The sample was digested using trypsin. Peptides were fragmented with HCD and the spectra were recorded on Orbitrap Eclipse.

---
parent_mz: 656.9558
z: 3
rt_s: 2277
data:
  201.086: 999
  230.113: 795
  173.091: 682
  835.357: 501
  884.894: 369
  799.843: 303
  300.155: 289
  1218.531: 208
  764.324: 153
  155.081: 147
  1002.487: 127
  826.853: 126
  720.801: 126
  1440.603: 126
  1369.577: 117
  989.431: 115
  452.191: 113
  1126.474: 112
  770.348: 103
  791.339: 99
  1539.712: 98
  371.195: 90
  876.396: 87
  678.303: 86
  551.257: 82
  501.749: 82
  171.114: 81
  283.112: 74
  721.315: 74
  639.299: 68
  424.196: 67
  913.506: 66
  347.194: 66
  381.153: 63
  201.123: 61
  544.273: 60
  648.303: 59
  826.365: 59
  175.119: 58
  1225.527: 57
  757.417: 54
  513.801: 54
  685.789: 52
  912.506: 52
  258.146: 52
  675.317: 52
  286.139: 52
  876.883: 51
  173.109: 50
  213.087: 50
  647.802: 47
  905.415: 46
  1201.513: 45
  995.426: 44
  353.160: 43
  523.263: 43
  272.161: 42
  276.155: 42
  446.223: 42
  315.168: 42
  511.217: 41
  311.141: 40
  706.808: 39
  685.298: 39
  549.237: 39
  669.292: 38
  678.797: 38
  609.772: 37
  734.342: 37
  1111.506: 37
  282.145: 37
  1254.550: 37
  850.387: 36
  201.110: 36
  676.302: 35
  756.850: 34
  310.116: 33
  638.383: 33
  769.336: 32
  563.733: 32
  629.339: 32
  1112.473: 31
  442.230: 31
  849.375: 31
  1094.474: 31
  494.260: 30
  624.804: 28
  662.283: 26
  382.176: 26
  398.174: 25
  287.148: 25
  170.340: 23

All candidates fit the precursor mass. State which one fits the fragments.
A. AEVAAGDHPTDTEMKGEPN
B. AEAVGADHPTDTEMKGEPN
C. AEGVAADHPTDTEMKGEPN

A - AEVAAGDHPTDTEMKGEPN. b and y ions that find a matching peak: 15 for A, 12 for B and 9 for C.

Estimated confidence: 0.99
Ions assigned: y2 (230.113) | y5 (544.273) | y6 (675.317) | y8 (905.415) | y11 (1218.531) | y11^2+ (609.772) | y12^2+ (678.303) | y14^2+ (764.324) | y15^2+ (799.843) | y16^2+ (835.357) | y17^2+ (884.894) | b2 (201.086) | b3 (300.155) | b4 (371.195) | b5 (442.230) | y2-NH3 (213.087) | y4-H2O (398.174) | y11-NH3 (1201.513) | y12-H2O^2+ (669.292) | y15-NH3^2+ (791.339) | y16-H2O^2+ (826.365) | y16-NH3^2+ (826.853) | y17-NH3^2+ (876.396) | b3-H2O (282.145) | a2 (173.091) | a3 (272.161) | int VA (171.114) | int GDH (310.116) | int KGE (315.168) | int AGDH (381.153)